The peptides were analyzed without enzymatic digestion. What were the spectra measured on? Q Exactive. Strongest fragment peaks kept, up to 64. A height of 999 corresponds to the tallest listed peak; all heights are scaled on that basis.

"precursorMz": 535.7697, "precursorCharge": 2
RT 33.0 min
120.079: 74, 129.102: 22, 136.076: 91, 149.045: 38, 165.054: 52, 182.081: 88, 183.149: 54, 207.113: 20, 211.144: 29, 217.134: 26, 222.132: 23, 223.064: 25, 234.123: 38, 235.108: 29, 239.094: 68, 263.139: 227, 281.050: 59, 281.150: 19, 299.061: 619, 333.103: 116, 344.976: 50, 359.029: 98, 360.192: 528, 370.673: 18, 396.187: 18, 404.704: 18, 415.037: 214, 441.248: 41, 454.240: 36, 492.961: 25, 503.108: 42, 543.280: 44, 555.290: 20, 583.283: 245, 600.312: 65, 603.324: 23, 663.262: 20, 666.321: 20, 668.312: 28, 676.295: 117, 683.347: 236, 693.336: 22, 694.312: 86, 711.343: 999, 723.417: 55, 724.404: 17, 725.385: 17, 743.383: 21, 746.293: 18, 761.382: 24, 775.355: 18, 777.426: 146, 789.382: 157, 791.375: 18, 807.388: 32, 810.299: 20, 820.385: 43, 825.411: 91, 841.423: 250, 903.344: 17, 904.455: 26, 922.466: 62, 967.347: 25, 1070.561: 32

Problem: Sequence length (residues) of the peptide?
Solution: Residue count: 9.

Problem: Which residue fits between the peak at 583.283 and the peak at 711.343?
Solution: The gap comes to 128.060. The residue that fits is glutamine (Q), residue mass 128.059.

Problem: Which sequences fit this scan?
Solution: RPAEEQPPF (prob. 98%)

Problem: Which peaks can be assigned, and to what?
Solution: 120.08 Imm-F, 263.14 y2, 360.19 y3, 396.19 b7-NH3^2, 404.70 b7^2, 454.24 b4, 555.29 a5, 583.28 b5, 683.35 a6, 693.34 b6-H2O, 694.31 b6-NH3, 711.34 b6, 791.38 b7-NH3

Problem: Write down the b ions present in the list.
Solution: b4, b5, b6 and b7.

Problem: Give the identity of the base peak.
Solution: mz=711.343; ion=b6; description=the first 6 residues (RPAEEQ), charge 1+

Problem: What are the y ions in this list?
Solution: y2 and y3.

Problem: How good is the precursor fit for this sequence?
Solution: The calculated m/z comes out at 535.7669, for an error of +5.2 ppm.